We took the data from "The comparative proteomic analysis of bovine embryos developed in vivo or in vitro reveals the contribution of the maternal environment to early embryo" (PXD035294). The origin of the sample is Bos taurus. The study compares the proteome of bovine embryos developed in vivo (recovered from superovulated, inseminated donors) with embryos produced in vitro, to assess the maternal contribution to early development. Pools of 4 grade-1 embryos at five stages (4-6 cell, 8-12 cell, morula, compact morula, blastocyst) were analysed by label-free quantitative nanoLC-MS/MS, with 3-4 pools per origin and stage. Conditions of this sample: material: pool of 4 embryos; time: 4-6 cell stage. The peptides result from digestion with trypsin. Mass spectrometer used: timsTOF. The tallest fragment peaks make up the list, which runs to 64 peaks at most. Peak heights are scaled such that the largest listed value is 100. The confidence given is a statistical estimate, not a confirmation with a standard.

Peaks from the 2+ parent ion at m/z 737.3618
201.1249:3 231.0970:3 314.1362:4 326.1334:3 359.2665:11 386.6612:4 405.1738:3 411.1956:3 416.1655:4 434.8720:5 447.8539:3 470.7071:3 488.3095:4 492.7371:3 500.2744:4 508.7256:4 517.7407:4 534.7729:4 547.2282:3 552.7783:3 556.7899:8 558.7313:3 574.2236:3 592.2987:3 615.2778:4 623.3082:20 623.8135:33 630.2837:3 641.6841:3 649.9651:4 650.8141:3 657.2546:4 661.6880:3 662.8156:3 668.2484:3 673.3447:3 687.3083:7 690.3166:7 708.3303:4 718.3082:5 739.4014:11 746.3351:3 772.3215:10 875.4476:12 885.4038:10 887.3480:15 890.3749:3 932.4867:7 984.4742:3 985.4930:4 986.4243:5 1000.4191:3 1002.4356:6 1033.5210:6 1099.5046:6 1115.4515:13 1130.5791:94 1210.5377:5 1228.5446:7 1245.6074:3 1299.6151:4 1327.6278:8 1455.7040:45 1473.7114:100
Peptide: EVDPTGHSYELVK
Confidence: near certain
Alternative assignments: none found
Calculated monoisotopic mass: 1472.7147 Da | Matched intensity: 55% | Backbone bonds with an ion: 9 of 12 | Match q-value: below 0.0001 | Neutral mass: 1472.709 Da
Ion assignments: 201.1249 -> a2, 314.1362 -> internal DPT, 326.1334 -> b3-H2O, 359.2665 -> y3, 488.3095 -> y4, 556.7899 -> y10-H2O 2+, 623.3082 -> y11 2+, 718.3082 -> b7-H2O, 875.4476 -> y7, 932.4867 -> y8, 986.4243 -> b9, 1033.5210 -> y9, 1115.4515 -> b10, 1130.5791 -> y10, 1210.5377 -> b11-H2O, 1228.5446 -> b11, 1245.6074 -> y11, 1299.6151 -> a12, 1327.6278 -> b12, 1473.7114 -> parent